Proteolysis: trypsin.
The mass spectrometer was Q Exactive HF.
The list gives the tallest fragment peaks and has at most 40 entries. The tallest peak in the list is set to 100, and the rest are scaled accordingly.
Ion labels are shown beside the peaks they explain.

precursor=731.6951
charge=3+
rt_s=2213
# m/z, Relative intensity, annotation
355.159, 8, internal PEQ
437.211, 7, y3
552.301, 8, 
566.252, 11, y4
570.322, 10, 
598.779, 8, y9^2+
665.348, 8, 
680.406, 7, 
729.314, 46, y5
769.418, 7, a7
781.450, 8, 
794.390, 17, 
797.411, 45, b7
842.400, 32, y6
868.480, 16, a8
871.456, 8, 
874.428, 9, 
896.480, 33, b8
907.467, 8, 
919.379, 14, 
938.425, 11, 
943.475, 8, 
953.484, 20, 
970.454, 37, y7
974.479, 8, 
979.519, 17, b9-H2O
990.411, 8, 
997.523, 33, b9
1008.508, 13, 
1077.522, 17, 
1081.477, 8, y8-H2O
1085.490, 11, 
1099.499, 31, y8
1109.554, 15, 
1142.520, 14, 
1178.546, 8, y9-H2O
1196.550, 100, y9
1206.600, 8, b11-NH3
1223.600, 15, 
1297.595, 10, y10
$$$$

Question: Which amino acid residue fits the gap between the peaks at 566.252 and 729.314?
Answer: The difference is 163.062, which corresponds to tyrosine (Y), residue mass 163.063.

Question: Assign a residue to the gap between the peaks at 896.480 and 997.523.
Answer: Observed 101.043, residue mass 101.048, matched to threonine (T).

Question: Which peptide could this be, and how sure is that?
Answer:
1. TDVREPVVTPEQLYEFDR [confident]

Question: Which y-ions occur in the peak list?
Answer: y3, y4, y5, y6, y7, y8, y9 and y10.

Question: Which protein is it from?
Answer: cGMP-dependent protein kinase (PPAR00522_LOCUS3358, A0A7S0USJ8, Polytomella parva), residues 710 to 727.

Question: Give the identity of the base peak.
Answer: mz=1196.550; ion=y9; description=the last 9 residues (PEQLYEFDR), charge 1+

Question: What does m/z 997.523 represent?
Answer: m/z 997.523 = b9; the first 9 residues (TDVREPVVT), charge 1+.